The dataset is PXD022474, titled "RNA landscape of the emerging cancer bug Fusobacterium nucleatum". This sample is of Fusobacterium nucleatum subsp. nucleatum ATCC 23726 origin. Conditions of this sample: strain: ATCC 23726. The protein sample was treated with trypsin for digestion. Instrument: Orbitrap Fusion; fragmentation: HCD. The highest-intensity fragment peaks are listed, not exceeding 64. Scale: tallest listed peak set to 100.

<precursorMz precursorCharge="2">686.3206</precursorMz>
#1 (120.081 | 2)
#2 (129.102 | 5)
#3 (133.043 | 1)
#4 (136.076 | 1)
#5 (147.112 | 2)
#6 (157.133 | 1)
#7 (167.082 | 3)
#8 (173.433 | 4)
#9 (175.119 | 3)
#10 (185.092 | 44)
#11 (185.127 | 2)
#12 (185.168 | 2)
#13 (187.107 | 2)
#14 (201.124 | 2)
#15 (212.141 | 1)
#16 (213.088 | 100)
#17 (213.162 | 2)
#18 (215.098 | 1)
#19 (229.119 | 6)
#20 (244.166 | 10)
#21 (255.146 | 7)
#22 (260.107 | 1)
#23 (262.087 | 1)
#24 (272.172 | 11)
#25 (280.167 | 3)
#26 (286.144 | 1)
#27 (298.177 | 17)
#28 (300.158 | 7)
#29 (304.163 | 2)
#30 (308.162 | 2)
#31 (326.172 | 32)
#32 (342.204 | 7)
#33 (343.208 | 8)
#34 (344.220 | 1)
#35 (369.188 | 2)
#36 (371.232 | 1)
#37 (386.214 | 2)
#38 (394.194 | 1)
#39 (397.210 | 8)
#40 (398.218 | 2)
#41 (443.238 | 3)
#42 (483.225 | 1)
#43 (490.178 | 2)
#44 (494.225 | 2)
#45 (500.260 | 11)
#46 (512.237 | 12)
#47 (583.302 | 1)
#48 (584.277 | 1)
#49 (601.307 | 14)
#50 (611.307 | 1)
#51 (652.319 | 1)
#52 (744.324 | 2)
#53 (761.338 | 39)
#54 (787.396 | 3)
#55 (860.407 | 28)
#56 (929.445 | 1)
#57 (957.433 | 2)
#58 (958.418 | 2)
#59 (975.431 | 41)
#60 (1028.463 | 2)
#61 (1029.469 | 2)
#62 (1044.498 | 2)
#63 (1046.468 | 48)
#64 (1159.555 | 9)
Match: [+26.0157]-DALADVC[+57.0215]TGGNPR
Match probability: 85%
Next best: nothing close
Theoretical neutral mass: 1370.6249 Da
Mass error: +1.3 ppm
Bond coverage: 11 of 12
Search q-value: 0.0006
Precursor neutral mass: 1370.627 Da
Assigned peaks: 175.119 [y_1]; 272.172 [y_2]; 386.214 [y_3]; 443.238 [y_4]; 500.260 [y_5]; 601.307 [y_6]; 761.338 [y_7]; 860.407 [y_8]; 975.431 [y_9]; 1046.468 [y_10]; 1159.555 [y_11]; 213.088 [b_2]; 326.172 [b_3]; 397.210 [b_4]; 512.237 [b_5]; 611.307 [b_6]; 255.146 [y_2-NH3]; 369.188 [y_3-NH3]; 583.302 [y_6-H2O]; 584.277 [y_6-NH3]; 1028.463 [y_10-H2O]; 308.162 [b_3-H2O]; 494.225 [b_5-H2O]; 185.092 [a_2]; 298.177 [a_3]; 157.133 [internal AL-CO]; 185.127 [internal AL]; 260.107 [internal VC[+57.0215]]; 262.087 [internal C[+57.0215]T]; 300.158 [internal LAD]; 133.043 [Imm-C(cam)]; 1029.469 [y_10-H2O M+1]